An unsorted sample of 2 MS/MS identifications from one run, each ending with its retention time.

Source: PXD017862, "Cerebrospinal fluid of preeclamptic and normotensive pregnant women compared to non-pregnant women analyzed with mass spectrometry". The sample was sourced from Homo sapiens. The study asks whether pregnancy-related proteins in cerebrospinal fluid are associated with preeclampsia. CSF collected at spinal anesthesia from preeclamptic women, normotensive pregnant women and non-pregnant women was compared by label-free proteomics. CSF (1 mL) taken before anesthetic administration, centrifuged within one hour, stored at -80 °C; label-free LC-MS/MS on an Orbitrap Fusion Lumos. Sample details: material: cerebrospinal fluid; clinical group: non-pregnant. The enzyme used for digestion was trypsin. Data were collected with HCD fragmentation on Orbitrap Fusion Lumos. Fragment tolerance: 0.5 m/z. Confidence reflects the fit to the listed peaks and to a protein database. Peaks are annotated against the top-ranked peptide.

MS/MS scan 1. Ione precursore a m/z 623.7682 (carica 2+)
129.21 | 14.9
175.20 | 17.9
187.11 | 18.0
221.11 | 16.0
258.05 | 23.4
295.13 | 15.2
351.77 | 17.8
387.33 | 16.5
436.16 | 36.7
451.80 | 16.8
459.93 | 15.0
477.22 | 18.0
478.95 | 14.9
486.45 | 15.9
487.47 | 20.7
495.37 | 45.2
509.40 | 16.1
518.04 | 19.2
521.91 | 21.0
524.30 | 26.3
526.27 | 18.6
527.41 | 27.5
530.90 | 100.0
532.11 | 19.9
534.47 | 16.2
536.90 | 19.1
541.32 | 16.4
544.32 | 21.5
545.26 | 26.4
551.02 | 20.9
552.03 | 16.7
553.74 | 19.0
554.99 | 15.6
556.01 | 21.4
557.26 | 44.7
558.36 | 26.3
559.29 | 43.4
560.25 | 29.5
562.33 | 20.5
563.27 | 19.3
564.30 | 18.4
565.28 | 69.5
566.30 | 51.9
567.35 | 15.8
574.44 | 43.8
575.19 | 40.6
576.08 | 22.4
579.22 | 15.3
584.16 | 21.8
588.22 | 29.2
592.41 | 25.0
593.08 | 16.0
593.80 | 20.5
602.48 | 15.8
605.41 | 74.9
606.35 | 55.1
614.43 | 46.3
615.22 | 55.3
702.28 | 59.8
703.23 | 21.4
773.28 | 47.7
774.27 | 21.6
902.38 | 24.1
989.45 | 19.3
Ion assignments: y1 +R = 175.20, y4 +SSS = 436.16, y5 +E = 565.28, y6 +H = 702.28, y6++ = 351.77, y7 +A = 773.28, y7++ = 387.33, y8 +E = 902.38, y8++ = 451.80, y9 +S = 989.45, y9++ = 495.37, y10++ +A = 530.90, y11++ +D = 588.22, b2 +AD = 187.11, b3 +A = 258.05, b6 +SEA = 545.26, precursor-H2O++ = 614.43, y6 M+1 = 703.23, y7 M+1 = 774.27
Match: ADASEAHESSSR
Reliability: 99%
Eluted at 4.5 min

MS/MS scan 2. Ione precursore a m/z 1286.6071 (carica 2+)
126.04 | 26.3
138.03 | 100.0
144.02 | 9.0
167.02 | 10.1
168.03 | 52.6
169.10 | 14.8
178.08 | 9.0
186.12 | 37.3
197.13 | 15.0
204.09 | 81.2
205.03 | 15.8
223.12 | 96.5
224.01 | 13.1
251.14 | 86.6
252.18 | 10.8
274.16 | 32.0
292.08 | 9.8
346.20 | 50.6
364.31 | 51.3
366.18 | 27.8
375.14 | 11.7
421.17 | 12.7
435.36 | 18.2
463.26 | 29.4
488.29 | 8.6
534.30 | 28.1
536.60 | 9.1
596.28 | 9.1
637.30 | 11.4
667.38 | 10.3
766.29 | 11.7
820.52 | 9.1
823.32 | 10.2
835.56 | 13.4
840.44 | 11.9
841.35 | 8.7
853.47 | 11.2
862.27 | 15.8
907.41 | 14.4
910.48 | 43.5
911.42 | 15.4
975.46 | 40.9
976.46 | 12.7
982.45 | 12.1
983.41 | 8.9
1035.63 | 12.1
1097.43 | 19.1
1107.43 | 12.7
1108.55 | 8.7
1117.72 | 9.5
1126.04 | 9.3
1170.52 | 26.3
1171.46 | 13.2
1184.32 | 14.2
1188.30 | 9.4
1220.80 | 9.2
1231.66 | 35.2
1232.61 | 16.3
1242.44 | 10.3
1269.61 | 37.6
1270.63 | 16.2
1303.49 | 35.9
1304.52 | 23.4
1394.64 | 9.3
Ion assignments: y10 = 1107.43, y12 +PV = 1303.49, b2 +HI = 251.14, b3 +I = 364.31, b4 +V = 463.26, b5 +A = 534.30, b7 +CE = 766.29, b9 +GS = 910.48, b11 +PY = 1170.52, b12 +V = 1269.61, b21++ = 1126.04, b3-H2O = 346.20, a2 = 223.12, a4 = 435.36, b6 or y6 = 637.30, y8 or b8 = 823.32, b9 M+1 = 911.42, y10 M+1 = 1108.55, b11 M+1 = 1171.46, b12 M+1 = 1270.63, y12 M+1 = 1304.52
Match: HIIVACEGSPYVPVHFDASVEDST
Reliability: 98%
Eluted at 56.9 min